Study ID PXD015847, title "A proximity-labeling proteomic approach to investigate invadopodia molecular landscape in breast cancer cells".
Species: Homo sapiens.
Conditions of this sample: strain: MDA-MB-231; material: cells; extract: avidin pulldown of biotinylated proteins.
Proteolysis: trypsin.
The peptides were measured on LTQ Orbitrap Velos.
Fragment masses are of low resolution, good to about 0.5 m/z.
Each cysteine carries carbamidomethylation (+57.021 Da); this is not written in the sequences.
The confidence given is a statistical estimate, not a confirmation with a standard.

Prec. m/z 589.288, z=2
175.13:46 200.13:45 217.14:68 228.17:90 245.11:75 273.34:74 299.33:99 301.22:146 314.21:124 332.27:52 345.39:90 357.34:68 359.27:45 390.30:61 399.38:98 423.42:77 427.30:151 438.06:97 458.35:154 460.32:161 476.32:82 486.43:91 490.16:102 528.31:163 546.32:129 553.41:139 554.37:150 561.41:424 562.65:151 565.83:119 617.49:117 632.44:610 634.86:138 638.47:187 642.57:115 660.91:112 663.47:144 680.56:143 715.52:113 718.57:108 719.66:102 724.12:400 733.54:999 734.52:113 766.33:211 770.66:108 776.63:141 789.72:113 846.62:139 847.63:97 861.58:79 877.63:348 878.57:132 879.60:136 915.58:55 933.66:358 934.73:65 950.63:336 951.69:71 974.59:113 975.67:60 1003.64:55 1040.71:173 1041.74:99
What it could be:
- N[+0.9840]ESLTATDGLR, probability 98%
Modified residues: deamidation on N1; Formula: C47H80N14O21; Calculated mass: 1176.5622 Da; Intensity explained: 46%; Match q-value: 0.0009; From protein: SH3 and PX domain-containing protein 2A (SH3PXD2A, Q5TCZ1); Precursor neutral mass: 1176.561 Da
Peak assignments:
175.13: y1
217.14: a2
228.17: b2-NH3
245.11: b2
314.21: b3-H2O
332.27: b3
345.39: y3
427.30: b4-H2O
460.32: y4
528.31: b5-H2O
546.32: b5
561.41: y5
617.49: b6
632.44: y6
715.52: y7-H2O
718.57: b7
733.54: y7
734.52: y7 M+1
846.62: y8
847.63: y8 M+1
915.58: y9-H2O
933.66: y9
934.73: y9 M+1
1003.64: b10